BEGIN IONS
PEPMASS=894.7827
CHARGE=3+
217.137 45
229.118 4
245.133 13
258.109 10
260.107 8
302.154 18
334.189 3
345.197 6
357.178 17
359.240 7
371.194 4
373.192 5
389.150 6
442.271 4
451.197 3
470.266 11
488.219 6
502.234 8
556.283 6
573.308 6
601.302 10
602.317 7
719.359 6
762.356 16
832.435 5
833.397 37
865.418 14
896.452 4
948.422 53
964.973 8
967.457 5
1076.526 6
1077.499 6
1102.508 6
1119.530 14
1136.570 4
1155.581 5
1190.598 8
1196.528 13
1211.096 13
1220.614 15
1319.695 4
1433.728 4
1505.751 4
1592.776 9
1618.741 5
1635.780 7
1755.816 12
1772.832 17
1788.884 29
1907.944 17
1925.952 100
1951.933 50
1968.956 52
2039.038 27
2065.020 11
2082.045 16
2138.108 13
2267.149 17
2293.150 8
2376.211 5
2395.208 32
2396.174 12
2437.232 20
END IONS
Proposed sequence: LMGAEVIPVHSGSATLK[Carbamyl]DAC[Carbamidomethyl]NEALR
Confidence: highly likely
Mods: carbamylation on K17 and carbamidomethylation on C20; Formula: C112H188N34O38S2; Precursor error: -0.1 ppm; Cleavages seen: 13 of 24; Measured neutral mass: 2681.326 Da; Order taken from the database: L1-M2, P8-V9, S11-L16, C20-E22, A23-R25
Ions assigned: 217.14 a(2), 229.12 int(EV), 245.13 b(2), 258.11 int(GAE), 260.11 int(MGA), 302.15 b(3), 334.19 int(PVH), 345.20 a(4), 357.18 int(GAEV), 359.24 y(3), 373.19 b(4), 389.15 int(MGAE), 502.23 b(5), 573.31 a(6), 601.30 b(6), 762.36 y(6), 833.40 y(7), 948.42 y(8), 1119.53 y(9), 1155.58 y(21)++, 1211.10 y(23)-NH3++, 1618.74 y(15)-NH3, 1635.78 y(15), 1755.82 y(16)-NH3, 1772.83 y(16), 1951.93 y(18)-NH3, 1968.96 y(18), 2065.02 y(19)-NH3, 2082.05 y(19)

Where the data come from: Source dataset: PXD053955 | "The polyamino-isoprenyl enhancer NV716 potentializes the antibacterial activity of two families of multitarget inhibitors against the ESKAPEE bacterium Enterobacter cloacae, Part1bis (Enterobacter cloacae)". Derived from Enterobacter cloacae. Cells treated overnight with probe plus NV716 were bead-lysed, clicked to desthiobiotin-PEG3-azide and enriched on streptavidin. Proteins ran briefly into a NuPAGE gel and were trypsin digested. LC-MS/MS ran on a Q Exactive Plus with HCD, label-free quantification. Conditions of this sample: strain: ATCC 23355; material: cell lysate; extract: streptavidin enrichment of click-labelled proteins. Protease for the digest: trypsin. Instrument for these spectra: Q Exactive Plus. The software merged each recognised isotope cluster into one peak at charge 1.